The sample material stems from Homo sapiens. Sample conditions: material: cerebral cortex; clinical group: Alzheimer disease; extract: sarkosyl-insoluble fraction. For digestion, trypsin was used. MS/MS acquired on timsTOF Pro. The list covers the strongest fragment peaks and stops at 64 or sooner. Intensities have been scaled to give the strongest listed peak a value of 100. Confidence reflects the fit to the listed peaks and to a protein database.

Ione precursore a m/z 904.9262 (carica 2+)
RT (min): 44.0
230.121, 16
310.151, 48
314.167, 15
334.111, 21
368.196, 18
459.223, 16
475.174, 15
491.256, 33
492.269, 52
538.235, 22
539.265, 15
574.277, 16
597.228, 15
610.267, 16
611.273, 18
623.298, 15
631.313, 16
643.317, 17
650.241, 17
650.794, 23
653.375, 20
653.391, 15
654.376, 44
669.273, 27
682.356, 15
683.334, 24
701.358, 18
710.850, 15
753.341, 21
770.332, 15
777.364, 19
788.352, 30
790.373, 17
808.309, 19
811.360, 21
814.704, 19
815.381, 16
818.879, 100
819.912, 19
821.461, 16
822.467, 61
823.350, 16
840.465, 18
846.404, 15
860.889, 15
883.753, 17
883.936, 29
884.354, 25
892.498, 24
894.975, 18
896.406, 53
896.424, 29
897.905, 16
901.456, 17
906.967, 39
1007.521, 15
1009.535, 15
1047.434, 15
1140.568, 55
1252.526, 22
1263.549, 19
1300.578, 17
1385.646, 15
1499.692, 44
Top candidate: TAHNNMTNYATVWASK
How sure: very strong
Other candidates: none found
Modifications: none | Elemental formula: C78H117N23O25S | Calculated mass: 1807.8312 Da | Precursor mass error: +3.7 ppm | Protein: ATP-dependent RNA helicase A (DHX9, Q08211) | Location: 740-755 | Neutral mass: 1807.838 Da | Order not shown by the fragments: T1-A2, A10-T11, W13-A14, S15-K16
Interpreted peaks:
310.15 → b3
491.26 → y4
538.24 → b5
610.27 → b11²⁺
650.79 → b12-H2O²⁺
669.27 → b6
770.33 → b7
788.35 → b14²⁺
818.88 → y14²⁺
823.35 → b15-NH3²⁺
884.35 → b8
896.41 → parent-NH3²⁺
1047.43 → b9
1140.57 → y10
1300.58 → b12-H2O
1385.65 → y12
1499.69 → y13